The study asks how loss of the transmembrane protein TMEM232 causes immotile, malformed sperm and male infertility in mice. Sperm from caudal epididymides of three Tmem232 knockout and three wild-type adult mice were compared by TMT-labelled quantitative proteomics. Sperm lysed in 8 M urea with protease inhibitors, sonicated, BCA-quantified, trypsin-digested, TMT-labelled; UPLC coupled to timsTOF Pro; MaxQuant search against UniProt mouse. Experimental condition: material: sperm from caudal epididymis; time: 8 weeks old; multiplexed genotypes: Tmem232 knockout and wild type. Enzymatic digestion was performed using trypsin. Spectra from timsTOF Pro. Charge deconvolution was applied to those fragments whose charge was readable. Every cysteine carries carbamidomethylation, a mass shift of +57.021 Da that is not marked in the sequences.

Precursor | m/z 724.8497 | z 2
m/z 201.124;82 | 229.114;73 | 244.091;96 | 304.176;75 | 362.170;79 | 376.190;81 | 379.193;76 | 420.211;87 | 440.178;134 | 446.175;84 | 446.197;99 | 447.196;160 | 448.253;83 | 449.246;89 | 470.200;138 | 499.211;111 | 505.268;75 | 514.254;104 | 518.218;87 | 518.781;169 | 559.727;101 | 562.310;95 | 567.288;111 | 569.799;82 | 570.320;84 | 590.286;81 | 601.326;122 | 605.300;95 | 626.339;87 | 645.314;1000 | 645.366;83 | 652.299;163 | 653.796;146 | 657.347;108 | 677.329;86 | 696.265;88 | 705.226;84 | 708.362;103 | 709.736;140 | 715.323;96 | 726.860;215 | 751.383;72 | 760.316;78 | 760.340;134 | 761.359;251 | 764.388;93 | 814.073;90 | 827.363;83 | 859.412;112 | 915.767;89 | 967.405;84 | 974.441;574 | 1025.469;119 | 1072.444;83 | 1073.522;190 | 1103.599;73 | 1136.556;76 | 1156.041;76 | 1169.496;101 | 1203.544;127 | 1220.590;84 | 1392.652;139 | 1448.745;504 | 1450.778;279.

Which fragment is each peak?
201.124 is a2 | 229.114 is b2 | 362.170 is int. FVD | 376.190 is b3 | 420.211 is y4 | 590.286 is b5 | 645.314 is y6 | 760.340 is y7 | 859.412 is y8 | 974.441 is y9 | 1073.522 is y10 | 1203.544 is y11-NH3 | 1220.590 is y11

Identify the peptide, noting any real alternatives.
EVFVDVDPQASDK
Probability: 99%

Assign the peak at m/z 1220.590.
m/z 1220.590, ion y11, the last 11 residues (FVDVDPQASDK), charge 1+.

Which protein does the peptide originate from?
Protein arginine methyltransferase NDUFAF7, mitochondrial (Ndufaf7, Q9CWG8), residues 230 to 242.